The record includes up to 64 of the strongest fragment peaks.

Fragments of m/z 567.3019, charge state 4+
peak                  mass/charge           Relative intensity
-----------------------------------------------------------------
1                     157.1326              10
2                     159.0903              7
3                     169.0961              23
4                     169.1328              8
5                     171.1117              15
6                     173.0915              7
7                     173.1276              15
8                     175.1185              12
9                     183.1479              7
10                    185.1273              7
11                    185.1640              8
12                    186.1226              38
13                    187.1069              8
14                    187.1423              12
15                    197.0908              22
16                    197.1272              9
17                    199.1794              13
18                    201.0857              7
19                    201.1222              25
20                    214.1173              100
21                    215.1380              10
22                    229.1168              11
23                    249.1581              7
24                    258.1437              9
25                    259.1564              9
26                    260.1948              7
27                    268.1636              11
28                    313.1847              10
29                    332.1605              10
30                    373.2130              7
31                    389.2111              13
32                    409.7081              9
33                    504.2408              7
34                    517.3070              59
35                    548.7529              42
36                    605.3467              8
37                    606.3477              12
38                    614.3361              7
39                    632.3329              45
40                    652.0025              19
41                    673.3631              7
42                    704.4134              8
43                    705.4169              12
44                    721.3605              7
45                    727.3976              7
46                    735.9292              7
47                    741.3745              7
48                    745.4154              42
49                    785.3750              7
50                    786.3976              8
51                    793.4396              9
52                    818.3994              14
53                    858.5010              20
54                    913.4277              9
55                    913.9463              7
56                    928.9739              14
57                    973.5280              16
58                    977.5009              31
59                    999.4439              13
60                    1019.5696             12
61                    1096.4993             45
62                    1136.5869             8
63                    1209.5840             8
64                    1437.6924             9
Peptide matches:
  VNVPSYRVSQYDIIDVRDK (secure, 99%)
Formula: C100H160N28O32
Share of listed intensity explained: 53%
Cleavages seen: 9 of 18
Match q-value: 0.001
What each peak is: 169.0961 (int. VS-H2O), 169.1328 (int. VP-CO), 186.1226 (a2), 187.1069 (int. VS), 197.0908 (b2-NH3), 197.1272 (int. VP), 201.1222 (int. DI-CO), 214.1173 (b2), 229.1168 (int. DI), 259.1564 (y4++), 313.1847 (b3), 373.2130 (y6++), 517.3070 (y4), 632.3329 (y5), 652.0025 (y16+++), 745.4154 (y6), 858.5010 (y7), 928.9739 (y15++), 973.5280 (y8), 977.5009 (y16++), 1136.5869 (y9)

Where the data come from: Sample conditions: organism: Homo sapiens; material: dental calculus (archaeological). The digestion used trypsin. Which instrument and fragmentation? Q Exactive Plus and HCD.